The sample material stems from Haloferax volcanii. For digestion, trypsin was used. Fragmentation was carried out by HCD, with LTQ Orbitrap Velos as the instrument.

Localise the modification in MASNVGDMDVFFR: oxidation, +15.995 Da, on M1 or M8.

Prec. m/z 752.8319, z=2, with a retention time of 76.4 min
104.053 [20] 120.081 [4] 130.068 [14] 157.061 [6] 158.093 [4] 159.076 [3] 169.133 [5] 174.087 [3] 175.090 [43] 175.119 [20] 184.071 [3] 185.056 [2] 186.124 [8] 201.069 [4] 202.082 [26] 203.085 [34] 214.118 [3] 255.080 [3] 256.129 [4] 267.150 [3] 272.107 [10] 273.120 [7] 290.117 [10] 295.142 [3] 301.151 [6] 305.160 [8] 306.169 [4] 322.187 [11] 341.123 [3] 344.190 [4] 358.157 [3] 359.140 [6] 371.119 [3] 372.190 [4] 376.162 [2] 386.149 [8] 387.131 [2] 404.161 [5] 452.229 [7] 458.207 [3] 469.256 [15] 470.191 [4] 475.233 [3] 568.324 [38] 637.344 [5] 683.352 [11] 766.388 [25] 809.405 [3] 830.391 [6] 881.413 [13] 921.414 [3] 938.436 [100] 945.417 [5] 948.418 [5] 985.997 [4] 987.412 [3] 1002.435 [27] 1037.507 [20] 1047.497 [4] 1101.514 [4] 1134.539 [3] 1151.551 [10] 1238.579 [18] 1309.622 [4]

The ions b2 at 203.085, b3 at 290.117 and y8 at 1002.435 fit M8 and not M1. The site turns out to be M8: MASNVGDM[Oxidation]DVFFR.

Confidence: confident
Peak labels: 104.053 (immonium M), 120.081 (immonium F), 158.093 (y1-17), 159.076 (AS internal), 174.087 (SN-28 internal), 175.090 (a2), 175.119 (y1), 184.071 (SN-18 internal), 186.124 (NV-28 internal), 202.082 (SN internal), 203.085 (b2), 214.118 (NV internal), 267.150 (FF-28 internal), 272.107 (b3-18), 273.120 (ASN internal), 290.117 (b3), 295.142 (FF internal), 301.151 (SNV internal), 305.160 (y2-17), 322.187 (y2), 372.190 (ASNV internal), 376.162 (a4), 386.149 (b4-18), 387.131 (b4-17), 404.161 (b4), 452.229 (y3-17), 469.256 (y3), 568.324 (y4), 683.352 (y5), 766.388 (y6-64), 830.391 (y6), 881.413 (y7-64), 938.436 (y8-64), 945.417 (y7), 1002.435 (y8), 1037.507 (y9-64), 1101.514 (y9), 1151.551 (y10-64), 1238.579 (y11-64), 1309.622 (y12-64)